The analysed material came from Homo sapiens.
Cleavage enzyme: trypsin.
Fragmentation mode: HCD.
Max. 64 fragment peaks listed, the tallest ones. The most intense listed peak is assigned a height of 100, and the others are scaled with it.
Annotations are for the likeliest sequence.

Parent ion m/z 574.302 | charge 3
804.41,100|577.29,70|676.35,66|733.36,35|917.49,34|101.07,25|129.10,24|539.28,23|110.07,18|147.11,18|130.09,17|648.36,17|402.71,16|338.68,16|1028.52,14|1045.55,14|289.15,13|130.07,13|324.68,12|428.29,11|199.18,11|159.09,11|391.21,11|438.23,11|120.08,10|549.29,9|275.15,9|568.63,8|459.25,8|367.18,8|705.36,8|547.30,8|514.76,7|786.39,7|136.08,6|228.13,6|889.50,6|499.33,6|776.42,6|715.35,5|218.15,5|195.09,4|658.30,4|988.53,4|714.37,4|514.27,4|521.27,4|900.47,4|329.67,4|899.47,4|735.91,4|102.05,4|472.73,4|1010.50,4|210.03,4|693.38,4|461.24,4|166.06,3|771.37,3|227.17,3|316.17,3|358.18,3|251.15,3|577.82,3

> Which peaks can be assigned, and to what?
101.07 imm Q; 110.07 imm H; 120.08 imm F; 129.10 y1-H2O+; 130.09 y1-NH3+; 136.08 imm Y; 147.11 y1+; 159.09 imm W; 195.09 int GH; 228.13 int VQ; 289.15 b4++; 329.67 y6-H2O++; 338.68 b5++; 358.18 y7-H2O++; 367.18 y7++; 391.21 b3+; 402.71 b6++; 438.23 y4+; 459.25 b7++; 514.27 b9-H2O++; 514.76 b9-NH3++; 521.27 y5-H2O+; 539.28 y5+; 549.29 a4+; 568.63 p-NH3+++; 577.29 b4+; 648.36 a5+; 676.35 b5+; 705.36 b13-H2O++; 714.37 b13++; 715.35 y7-H2O+; 733.36 y7+; 776.42 a6+; 786.39 y8-H2O+; 804.41 b6+; 889.50 a7+; 899.47 y9-H2O+; 900.47 b7-NH3+; 917.49 b7+; 988.53 b8+; 1028.52 b9-NH3+; 1045.55 b9+

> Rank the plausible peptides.
RYAWVQLAGHTGSFK
Probability correct: 0.99
Competing matches: none close

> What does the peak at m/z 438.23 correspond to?
m/z 438.23 is assigned as y4+, that is, the last 4 residues (GSFK), charge 1+.

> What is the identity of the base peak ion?
m/z 804.41 = b6+; the first 6 residues (RYAWVQ), charge 1+.